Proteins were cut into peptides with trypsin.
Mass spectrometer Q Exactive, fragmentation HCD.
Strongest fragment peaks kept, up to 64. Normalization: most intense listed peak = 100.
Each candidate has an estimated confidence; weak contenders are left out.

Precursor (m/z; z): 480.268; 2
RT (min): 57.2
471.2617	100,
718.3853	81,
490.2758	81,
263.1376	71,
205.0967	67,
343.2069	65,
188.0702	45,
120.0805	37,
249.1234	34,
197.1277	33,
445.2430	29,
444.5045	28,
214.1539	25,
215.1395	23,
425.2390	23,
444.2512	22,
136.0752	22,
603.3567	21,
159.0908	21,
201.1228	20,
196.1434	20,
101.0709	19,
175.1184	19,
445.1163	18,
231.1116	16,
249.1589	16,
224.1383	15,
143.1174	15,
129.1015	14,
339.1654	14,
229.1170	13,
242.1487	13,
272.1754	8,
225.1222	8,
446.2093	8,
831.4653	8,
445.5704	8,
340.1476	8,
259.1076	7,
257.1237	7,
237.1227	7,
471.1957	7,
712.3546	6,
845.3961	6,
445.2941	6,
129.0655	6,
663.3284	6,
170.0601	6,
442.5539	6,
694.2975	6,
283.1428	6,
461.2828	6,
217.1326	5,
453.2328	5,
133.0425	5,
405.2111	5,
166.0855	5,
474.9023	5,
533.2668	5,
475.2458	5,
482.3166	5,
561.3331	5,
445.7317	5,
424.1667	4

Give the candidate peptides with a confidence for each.
QLDIFPAR
Probability correct: 99%

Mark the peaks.
a1 (101.0709); F immonium (120.0805); y1 (175.1184); LD-28 internal (201.1228); a2 (214.1539); b2-18 (224.1383); b2-17 (225.1222); LD internal (229.1170); b2 (242.1487); b3-18 (339.1654); b3-17 (340.1476); y3 (343.2069); b4-17 (453.2328); p-18(2+) (471.2617); y4 (490.2758); y5 (603.3567); y6 (718.3853); y7 (831.4653)